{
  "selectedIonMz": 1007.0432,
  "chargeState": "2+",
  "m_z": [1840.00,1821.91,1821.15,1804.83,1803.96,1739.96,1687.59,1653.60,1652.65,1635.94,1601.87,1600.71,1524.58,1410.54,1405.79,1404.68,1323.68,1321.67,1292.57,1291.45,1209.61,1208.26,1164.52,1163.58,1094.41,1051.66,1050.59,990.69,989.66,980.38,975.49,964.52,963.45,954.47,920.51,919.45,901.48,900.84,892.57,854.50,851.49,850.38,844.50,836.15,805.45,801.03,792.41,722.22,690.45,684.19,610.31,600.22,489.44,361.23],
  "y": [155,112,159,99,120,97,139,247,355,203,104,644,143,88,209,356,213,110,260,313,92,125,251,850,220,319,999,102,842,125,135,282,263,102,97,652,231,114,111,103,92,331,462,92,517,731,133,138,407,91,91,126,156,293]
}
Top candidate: VLLSPVLQLMNDSNQSVR [99%]
Precursor mass error: -0.3 ppm
Intensity explained: 74%
Bonds covered: 14 of 17
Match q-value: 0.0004
Residues the ladder does not order: V1-L2, P5-V6, V17-R18
Annotation:
361.23	y3
489.44	y4
690.45	y6
805.45	y7
919.45	y8
1050.59	y9
1163.58	y10
1291.45	y11
1404.68	y12
1600.71	y14
801.03	y14^2
1687.59	y15
844.50	y15^2
900.84	y16^2
722.22	b7
850.38	b8
963.45	b9
1094.41	b10
1323.68	b12
1410.54	b13
1524.58	b14
1652.65	b15
1739.96	b16
1635.94	b15-NH3
851.49	b8+i
920.51	y8+i
1051.66	y9+i
1164.52	y10+i
1292.57	y11+i
1405.79	y12+i
1601.87	y14+i
1653.60	b15+i

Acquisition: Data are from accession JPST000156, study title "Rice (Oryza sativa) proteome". The biological material was derived from Oryza sativa. Proteins were subjected to digestion with trypsin. Measured on LTQ Orbitrap. Fragment m/z values are accurate only to about 0.5.